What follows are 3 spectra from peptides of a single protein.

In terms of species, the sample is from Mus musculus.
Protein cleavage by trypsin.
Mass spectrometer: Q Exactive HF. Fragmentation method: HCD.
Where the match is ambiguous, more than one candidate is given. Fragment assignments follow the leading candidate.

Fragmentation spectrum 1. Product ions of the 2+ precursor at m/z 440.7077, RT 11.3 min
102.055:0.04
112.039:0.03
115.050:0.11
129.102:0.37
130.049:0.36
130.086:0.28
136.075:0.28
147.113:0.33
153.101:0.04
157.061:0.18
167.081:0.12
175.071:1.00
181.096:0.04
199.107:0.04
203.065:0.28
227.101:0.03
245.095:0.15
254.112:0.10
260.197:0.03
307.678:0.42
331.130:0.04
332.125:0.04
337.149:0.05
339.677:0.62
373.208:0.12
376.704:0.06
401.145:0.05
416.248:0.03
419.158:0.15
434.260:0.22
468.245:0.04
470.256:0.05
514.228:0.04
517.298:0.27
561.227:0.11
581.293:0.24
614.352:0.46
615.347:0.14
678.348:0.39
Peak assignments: 147.113 = y1, 260.197 = y2, 434.260 = y4, 581.293 = y5, 678.348 = y6, 339.677 = y6++, 203.065 = b2, 129.102 = y1-H2O, 130.086 = y1-NH3, 416.248 = y4-H2O, 517.298 = y5-CH4SO, 614.352 = y6-CH4SO, 307.678 = y6-CH4SO++, 175.071 = a2, 245.095 = int. PM[+15.9949], 332.125 = int. SPM[+15.9949], 419.158 = int. SPM[+15.9949]S
Suggested sequence: DSPM[+15.9949]SSLK
Match confidence: 0.99
Runners-up: n/a

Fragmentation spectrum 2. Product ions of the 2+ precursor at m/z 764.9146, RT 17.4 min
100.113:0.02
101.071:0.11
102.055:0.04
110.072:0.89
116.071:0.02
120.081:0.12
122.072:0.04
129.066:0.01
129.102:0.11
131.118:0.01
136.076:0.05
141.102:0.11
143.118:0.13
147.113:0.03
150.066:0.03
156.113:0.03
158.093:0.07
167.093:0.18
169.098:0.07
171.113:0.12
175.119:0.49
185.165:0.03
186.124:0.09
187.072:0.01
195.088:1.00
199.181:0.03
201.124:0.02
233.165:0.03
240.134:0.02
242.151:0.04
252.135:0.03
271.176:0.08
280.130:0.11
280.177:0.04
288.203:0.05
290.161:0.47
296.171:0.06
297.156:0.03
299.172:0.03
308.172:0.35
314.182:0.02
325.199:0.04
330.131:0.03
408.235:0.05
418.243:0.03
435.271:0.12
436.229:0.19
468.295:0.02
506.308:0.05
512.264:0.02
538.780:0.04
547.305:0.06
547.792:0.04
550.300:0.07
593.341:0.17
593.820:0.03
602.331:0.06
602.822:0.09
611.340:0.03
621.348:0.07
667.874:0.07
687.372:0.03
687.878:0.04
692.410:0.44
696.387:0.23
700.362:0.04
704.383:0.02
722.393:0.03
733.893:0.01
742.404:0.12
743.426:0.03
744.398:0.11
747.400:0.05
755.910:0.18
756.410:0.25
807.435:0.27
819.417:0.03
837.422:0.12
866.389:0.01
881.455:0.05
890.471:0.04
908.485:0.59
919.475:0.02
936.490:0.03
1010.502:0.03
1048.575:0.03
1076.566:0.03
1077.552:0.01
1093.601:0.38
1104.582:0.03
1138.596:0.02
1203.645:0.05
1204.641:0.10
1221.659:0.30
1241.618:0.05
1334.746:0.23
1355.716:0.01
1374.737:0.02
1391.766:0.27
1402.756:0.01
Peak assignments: 175.119 = y1, 288.203 = y2, 435.271 = y3, 506.308 = y4, 593.341 = y5, 692.410 = y6, 807.435 = y7, 908.485 = y8, 1093.601 = y9, 547.305 = y9++, 1221.659 = y10, 1334.746 = y11, 667.874 = y11++, 1391.766 = y12, 696.387 = y12++, 195.088 = b2, 308.172 = b3, 436.229 = b4, 621.348 = b5, 722.393 = b6, 837.422 = b7, 936.490 = b8, 512.264 = b9++, 1241.618 = b11, 158.093 = y1-NH3, 271.176 = y2-NH3, 418.243 = y3-NH3, 890.471 = y8-H2O, 1203.645 = y10-H2O, 1204.641 = y10-NH3, 602.331 = y10-H2O++, 602.822 = y10-NH3++, 1374.737 = y12-NH3, 687.878 = y12-NH3++, 290.161 = b3-H2O, 704.383 = b6-H2O, 819.417 = b7-H2O, 538.780 = b10-H2O++, 167.093 = a2, 280.177 = a3, 408.235 = a4, 755.910 = precursor-H2O++, 756.410 = precursor-NH3++, 143.118 = int. GL-CO, 171.113 = int. GL, 242.151 = int. LQ, 299.172 = int. GLQ, 314.182 = int. QK[+57.0215], 101.071 = immonium Q, 110.072 = immonium H, 120.081 = immonium F
Suggested sequence: HGLQK[+57.0215]TDVSAFLR
Match confidence: 0.90
Runners-up: n/a

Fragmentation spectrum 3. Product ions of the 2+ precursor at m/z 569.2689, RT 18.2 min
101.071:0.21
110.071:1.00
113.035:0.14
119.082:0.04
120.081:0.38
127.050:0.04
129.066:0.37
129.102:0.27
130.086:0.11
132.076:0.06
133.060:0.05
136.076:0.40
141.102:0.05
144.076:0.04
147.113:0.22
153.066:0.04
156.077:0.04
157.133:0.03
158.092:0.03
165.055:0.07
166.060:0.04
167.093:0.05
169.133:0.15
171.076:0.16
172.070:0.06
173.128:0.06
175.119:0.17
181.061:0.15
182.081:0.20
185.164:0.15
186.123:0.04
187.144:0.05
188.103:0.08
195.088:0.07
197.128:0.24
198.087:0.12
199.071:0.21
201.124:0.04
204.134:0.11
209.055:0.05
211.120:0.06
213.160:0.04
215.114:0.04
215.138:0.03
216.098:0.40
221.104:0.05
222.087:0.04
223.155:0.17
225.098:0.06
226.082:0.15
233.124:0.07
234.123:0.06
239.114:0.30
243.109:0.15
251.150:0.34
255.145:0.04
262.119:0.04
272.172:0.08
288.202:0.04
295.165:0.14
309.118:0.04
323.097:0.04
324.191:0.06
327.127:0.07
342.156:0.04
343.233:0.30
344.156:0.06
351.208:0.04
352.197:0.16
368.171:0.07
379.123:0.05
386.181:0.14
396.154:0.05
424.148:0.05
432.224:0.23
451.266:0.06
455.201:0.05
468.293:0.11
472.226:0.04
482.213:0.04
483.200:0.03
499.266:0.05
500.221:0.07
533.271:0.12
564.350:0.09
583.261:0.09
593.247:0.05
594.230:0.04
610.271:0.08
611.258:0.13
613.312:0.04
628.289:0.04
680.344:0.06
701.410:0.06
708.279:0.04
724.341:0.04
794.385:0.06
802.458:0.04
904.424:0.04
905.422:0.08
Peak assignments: 182.081 = y1, 295.165 = y2, 432.224 = y3, 533.271 = y4, 680.344 = y5, 794.385 = y6, 216.098 = b2, 344.156 = b3, 904.424 = y7-H2O, 905.422 = y7-NH3, 198.087 = b2-H2O, 199.071 = b2-NH3, 327.127 = b3-NH3, 188.103 = a2, 352.197 = int. THL, 368.171 = int. FTH-H2O, 386.181 = int. FTH, 499.266 = int. FTHL, 500.221 = int. NFTH, 101.071 = immonium Q, 110.071 = immonium H, 120.081 = immonium F, 136.076 = immonium Y
Suggested sequence: TNQNFTHLY
Match confidence: 0.99
Runners-up: n/a

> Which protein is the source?
NACHT, LRR and PYD domains-containing protein 3 (Nlrp3, Q8R4B8).

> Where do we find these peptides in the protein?
DSPMSSLK (193-200), HGLQKTDVSAFLR (488-500), TNQNFTHLY (907-915).

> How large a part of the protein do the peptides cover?
The sequence coverage is 30 of 1033 residues, equal to 3%.